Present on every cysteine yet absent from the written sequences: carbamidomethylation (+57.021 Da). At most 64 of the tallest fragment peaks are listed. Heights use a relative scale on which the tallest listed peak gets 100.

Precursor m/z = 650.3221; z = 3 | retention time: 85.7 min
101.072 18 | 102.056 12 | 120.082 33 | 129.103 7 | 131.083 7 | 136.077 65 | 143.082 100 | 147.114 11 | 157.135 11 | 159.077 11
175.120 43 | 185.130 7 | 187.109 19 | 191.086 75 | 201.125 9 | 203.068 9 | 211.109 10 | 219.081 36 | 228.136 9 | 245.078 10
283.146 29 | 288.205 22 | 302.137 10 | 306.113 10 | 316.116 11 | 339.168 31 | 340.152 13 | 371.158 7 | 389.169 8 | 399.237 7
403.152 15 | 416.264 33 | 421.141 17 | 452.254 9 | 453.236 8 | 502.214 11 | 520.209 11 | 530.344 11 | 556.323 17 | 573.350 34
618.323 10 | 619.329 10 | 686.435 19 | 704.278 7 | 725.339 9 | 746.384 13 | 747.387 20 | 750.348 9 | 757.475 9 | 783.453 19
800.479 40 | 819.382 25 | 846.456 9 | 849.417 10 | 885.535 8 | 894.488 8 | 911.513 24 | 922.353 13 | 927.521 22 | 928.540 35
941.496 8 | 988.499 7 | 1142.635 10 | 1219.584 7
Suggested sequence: SMSDVSAEDVQNLR(cit)QLR
Est. probability: 0.99
Runners-up: -
Matched intensity: 45%
Cleavages seen: 13 of 16
Protein: LIM domain only protein 7 (LMO7, Q8WWI1)
Position in protein: 704-720
Protein's organism: Homo sapiens
What each peak is:
101.072	imm Q
102.056	imm E
175.120	y1
191.086	a2
219.081	b2
288.205	y2
302.137	int. SDV
306.113	b3
316.116	int. AED
389.169	int. SDVS
399.237	y3-NH3
416.264	y3
421.141	b4
520.209	b5
556.323	y4-NH3
573.350	y4
686.435	y5
783.453	y6-NH3
800.479	y6
911.513	y7-NH3
922.353	b9
928.540	y7
1142.635	y9

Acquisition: The sample was taken from Homo sapiens. Sample conditions: material: saliva; clinical group: healthy; fraction: 3. The protease used was trypsin. Fragmentation = HCD.